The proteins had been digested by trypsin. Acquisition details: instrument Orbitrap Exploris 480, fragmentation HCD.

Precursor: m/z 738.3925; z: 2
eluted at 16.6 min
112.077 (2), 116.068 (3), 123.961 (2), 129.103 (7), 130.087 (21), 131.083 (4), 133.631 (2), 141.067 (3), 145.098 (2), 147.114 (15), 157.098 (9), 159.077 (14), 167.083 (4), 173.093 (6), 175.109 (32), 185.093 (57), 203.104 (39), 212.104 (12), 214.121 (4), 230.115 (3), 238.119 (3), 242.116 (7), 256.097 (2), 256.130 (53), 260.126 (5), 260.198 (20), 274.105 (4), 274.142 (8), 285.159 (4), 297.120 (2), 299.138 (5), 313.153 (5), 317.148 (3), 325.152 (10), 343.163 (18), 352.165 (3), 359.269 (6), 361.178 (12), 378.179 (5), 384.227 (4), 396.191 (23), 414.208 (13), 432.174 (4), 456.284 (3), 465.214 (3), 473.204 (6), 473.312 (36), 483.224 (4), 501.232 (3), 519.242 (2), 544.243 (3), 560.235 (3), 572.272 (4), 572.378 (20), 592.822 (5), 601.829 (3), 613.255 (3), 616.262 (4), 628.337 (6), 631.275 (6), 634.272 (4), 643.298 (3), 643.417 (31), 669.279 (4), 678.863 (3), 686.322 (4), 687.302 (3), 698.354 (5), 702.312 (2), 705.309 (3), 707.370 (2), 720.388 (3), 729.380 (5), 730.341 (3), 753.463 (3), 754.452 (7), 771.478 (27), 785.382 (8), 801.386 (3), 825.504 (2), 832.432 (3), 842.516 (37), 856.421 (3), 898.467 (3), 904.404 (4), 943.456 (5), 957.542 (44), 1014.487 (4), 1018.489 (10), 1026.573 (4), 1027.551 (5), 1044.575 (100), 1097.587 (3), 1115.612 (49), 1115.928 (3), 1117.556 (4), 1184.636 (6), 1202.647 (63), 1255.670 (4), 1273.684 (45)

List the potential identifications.
TTASASDAQAVNVIK, 99%

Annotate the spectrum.
147.114 is y1; 260.198 is y2; 359.269 is y3; 473.312 is y4; 572.378 is y5; 643.417 is y6; 771.478 is y7; 842.516 is y8; 957.542 is y9; 1044.575 is y10; 1115.612 is y11; 1202.647 is y12; 601.829 is y12 2+; 1273.684 is y13; 203.104 is b2; 274.142 is b3; 361.178 is b4; 519.242 is b6; 634.272 is b7; 705.309 is b8; 904.404 is b10; 129.103 is y1-H2O; 130.087 is y1-NH3; 456.284 is y4-NH3; 754.452 is y7-NH3; 1026.573 is y10-H2O; 1027.551 is y10-NH3; 1184.636 is y12-H2O; 592.822 is y12-H2O 2+; 1255.670 is y13-H2O; 628.337 is y13-H2O 2+; 678.863 is y14-H2O 2+; 185.093 is b2-H2O; 256.130 is b3-H2O; 343.163 is b4-H2O; 501.232 is b6-H2O; 616.262 is b7-H2O; 687.302 is b8-H2O; 175.109 is a2; 131.083 is int AS-CO; 141.067 is int AS-H2O; 145.098 is int TA-CO; 159.077 is int AS; 173.093 is int TA; 212.104 is int ASA-H2O; 214.121 is int VN; 230.115 is int ASA; 242.116 is int TAS-H2O; 260.126 is int TAS; 274.105 is int ASD; 285.159 is int AVN; 317.148 is int ASAS; 384.227 is int AVNV

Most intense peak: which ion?
Ion y10 is the peak at m/z 1044.575: the last 10 residues (SDAQAVNVIK), charge 1+.

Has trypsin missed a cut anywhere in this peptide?
None present.

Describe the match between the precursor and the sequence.
Expected m/z 738.3886; deviation +5.2 ppm.